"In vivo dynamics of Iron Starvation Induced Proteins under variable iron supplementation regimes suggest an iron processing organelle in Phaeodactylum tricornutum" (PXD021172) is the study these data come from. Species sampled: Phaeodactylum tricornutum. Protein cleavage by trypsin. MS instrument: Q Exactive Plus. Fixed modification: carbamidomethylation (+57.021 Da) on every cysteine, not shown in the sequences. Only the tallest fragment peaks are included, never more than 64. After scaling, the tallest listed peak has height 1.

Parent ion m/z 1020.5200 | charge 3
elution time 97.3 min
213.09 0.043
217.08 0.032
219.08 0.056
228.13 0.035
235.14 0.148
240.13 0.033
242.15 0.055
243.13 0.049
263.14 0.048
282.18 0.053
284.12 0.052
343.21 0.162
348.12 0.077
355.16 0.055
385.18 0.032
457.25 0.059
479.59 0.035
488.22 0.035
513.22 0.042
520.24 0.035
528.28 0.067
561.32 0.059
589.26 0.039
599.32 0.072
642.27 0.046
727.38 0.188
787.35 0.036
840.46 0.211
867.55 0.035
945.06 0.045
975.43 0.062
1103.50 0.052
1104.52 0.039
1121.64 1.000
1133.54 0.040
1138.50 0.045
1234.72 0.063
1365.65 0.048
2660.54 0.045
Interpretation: YVPDAASAEYAVGAIEAM(+15.99)LPAILQAANPAR
Estimated probability: 90%
Alternative assignments: n/a
Modified residues: oxidation on M18 | Share of listed intensity explained: 79% | Bond coverage: 10 of 29 | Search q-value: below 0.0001 | From protein: Uncharacterized protein (PTTT1_LOCUS12891, A0A8J9S1Z5) | Protein's organism: Phaeodactylum tricornutum | Neutral mass: 3058.538 Da
Matched peaks: {"343.21": "y3", "457.25": "y4", "528.28": "y5", "599.32": "y6", "727.38": "y7", "840.46": "y8", "1121.64": "y11", "561.32": "y11++", "1234.72": "y12", "263.14": "b2", "1138.50": "b11", "235.14": "a2", "213.09": "internal PD", "219.08": "internal AM(+15.99)", "228.13": "internal AVG", "242.15": "internal LQ", "243.13": "internal IE", "282.18": "internal LPA", "284.12": "internal PDA", "348.12": "internal EAM(+15.99)", "355.16": "internal PDAA", "385.18": "internal QAAN"}